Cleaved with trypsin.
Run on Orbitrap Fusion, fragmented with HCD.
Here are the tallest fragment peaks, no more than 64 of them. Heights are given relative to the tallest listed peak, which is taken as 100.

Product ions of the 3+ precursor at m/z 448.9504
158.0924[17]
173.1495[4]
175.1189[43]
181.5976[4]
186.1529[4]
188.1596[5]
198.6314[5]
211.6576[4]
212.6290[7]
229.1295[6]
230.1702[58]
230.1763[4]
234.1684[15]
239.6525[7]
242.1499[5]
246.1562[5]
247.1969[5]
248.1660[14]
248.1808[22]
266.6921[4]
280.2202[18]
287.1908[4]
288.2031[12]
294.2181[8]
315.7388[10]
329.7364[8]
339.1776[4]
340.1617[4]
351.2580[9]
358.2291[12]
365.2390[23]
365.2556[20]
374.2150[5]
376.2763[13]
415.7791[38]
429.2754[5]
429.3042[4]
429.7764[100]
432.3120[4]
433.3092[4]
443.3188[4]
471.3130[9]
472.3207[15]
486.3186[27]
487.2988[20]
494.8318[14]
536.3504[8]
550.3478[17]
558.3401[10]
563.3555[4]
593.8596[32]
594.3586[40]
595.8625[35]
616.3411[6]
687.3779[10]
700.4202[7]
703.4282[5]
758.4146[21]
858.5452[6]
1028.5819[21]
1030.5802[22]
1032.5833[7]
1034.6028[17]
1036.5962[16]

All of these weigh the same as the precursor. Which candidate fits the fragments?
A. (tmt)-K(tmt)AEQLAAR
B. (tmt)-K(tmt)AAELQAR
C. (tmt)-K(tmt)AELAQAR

B, (tmt)-K(tmt)AAELQAR.

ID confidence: confident, 99%
What each peak is: y1+ (175.1189), y2+ (246.1562), y3+ (374.2150), y4+ (487.2988), y5+ (616.3411), y6+ (687.3779), y7+ (758.4146), b1++ (294.2181), b2++ (329.7364), b3++ (365.2556), b4+ (858.5452), b4++ (429.7764), b5++ (486.3186), b6++ (550.3478), y1-NH3+ (158.0924), y2-NH3+ (229.1295), whole tag (230.1702)